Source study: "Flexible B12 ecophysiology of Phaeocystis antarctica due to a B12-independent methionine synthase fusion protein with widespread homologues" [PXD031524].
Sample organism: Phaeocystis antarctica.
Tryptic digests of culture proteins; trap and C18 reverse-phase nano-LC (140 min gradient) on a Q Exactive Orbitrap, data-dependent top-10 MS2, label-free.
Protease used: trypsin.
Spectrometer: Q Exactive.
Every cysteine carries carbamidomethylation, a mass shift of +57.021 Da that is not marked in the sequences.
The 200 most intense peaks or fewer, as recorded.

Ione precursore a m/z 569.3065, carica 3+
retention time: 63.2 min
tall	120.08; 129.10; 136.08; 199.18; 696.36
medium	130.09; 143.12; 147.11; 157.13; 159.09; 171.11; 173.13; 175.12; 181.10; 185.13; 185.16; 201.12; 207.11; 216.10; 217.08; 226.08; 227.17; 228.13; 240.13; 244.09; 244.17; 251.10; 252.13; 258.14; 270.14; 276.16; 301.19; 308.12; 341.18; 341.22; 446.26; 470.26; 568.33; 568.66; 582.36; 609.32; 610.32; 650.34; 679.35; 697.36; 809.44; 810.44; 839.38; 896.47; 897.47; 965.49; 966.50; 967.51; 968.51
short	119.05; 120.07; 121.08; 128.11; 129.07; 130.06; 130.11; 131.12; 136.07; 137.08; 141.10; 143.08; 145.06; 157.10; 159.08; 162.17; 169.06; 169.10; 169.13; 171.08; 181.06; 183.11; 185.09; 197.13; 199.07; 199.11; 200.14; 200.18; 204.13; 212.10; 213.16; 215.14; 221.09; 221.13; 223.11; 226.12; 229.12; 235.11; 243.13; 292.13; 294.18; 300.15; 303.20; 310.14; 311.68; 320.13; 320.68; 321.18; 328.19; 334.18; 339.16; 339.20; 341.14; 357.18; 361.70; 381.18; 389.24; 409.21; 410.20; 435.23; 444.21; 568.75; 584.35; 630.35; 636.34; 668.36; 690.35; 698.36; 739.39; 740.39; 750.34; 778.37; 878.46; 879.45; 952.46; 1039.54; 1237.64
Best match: IINEPTAASLSYGLEK (very high)
Mods: none
Precursor mass error: +2.5 ppm
Intensity explained: 65%
Species: Phaeocystis antarctica
Order not shown by the fragments: P5-T6
Assignments: 129.10 y1-18, 130.09 y1-17, 130.11 y1-18+i, 136.08 immonium Y, 137.08 immonium Y+i, 143.08 int. AA, 143.12 int. GL-28, 147.11 y1, 159.08 int. AS, 171.11 int. GL, 173.13 int. SL-28, 181.10 int. PT-18, 183.11 int. SL-18, 199.11 int. PT, 199.18 a2, 200.14 int. IN-28, 200.18 a2+i, 201.12 int. SL, 215.14 int. LE-28, 216.10 int. NE-28, 221.09 int. YG, 223.11 int. SY-28, 226.08 int. NE-18, 227.17 b2, 228.13 int. IN, 243.13 int. LE, 244.09 int. NE, 251.10 int. SY, 252.13 int. PTA-18, 258.14 y2-18, 270.14 int. PTA, 276.16 y2, 300.15 int. GLE, 308.12 int. SYG, 334.18 int. YGL, 339.16 int. INE-18, 341.14 int. NEP, 341.18 int. PTAA, 341.22 b3, 357.18 int. INE, 389.24 y3, 446.26 y4, 470.26 b4, 609.32 y5, 610.32 y5+i, 650.34 b6-18, 668.36 b6, 696.36 y6, 697.36 y6+i, 698.36 y6+2i, 739.39 b7, 809.44 y7, 878.46 y8-18, 879.45 b9-18, 896.47 y8, 897.47 y8+i, 967.51 y9, 968.51 y9+i